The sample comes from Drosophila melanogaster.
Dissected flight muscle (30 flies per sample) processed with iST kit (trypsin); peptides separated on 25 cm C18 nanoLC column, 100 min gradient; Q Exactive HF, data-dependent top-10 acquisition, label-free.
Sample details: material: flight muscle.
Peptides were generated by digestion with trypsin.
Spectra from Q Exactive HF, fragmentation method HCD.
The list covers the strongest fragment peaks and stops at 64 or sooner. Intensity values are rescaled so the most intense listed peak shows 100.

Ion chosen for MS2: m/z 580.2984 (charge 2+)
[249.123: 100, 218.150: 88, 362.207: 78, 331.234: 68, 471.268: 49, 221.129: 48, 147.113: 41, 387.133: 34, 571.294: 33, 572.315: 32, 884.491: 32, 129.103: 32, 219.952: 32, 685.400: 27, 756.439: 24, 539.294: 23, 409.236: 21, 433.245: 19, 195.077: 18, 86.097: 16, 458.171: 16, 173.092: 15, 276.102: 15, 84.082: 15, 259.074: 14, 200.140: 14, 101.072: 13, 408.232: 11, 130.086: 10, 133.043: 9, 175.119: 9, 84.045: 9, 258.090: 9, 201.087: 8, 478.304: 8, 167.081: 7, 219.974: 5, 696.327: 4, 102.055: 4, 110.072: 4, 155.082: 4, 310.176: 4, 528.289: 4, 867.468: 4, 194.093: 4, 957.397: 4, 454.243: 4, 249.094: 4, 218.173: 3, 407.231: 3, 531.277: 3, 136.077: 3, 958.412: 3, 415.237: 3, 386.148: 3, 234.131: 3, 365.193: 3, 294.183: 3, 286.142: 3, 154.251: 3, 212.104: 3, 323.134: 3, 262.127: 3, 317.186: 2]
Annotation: {"84.045": "Imm-Q-NH3", "86.097": "Imm-L/I", "101.072": "a1", "175.119": "y1", "212.104": "b2-CH4SO", "258.090": "b2-H2O", "259.074": "b2-NH3", "276.102": "b2", "386.148": "b3-H2O", "387.133": "b3-NH3", "454.243": "y4-NH3", "458.171": "b4-NH3", "471.268": "y4", "571.294": "precursor-H2O^2", "572.315": "y5", "685.400": "y6", "756.439": "y7", "867.468": "y8-NH3", "884.491": "y8"}
Top hit: QM(+15.99)QALTPAQR
P(correct): 0.99
Alternatives: none close
Theoretical neutral mass: 1158.5815 Da
Precursor mass error: +0.6 ppm
Organism: Drosophila melanogaster
Neutral mass: 1158.582 Da
Residues whose order the peaks leave open: Q1-M2, P7-Q9